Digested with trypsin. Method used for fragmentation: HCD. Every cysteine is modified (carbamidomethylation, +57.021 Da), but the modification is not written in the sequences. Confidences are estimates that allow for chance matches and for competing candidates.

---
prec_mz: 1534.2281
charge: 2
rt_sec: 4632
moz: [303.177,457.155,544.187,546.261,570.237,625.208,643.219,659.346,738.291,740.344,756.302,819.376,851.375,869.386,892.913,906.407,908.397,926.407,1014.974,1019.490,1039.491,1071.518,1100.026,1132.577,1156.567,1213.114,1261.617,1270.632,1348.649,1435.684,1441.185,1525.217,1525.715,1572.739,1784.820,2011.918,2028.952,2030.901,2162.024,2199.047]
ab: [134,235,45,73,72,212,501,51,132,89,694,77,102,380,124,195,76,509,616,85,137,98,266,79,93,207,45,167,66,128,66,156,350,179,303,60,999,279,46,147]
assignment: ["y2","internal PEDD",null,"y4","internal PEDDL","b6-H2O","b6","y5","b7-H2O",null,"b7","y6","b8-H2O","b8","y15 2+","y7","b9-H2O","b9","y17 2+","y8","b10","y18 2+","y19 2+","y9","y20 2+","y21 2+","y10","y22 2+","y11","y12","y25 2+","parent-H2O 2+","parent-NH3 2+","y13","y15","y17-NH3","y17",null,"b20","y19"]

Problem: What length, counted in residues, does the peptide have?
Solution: Length: 27 residues.

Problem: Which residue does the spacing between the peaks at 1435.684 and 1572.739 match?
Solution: Difference 137.055, in line with histidine (H) (residue mass 137.059).

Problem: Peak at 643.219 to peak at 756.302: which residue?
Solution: That is a gap of 113.083, so it matches leucine or isoleucine (L/I) (residue mass 113.084).

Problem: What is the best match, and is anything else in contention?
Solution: [Acetyl]-GSPEDDLIGIPFPDHSSELLSCLNEQR
Posterior probability: 99%

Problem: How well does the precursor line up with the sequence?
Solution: Calculation gives m/z 1534.2193, hence an error of +5.7 ppm.

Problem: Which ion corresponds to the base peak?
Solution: m/z 2028.952: y17, the last 17 residues (PFPDHSSELLSCLNEQR), charge 1+.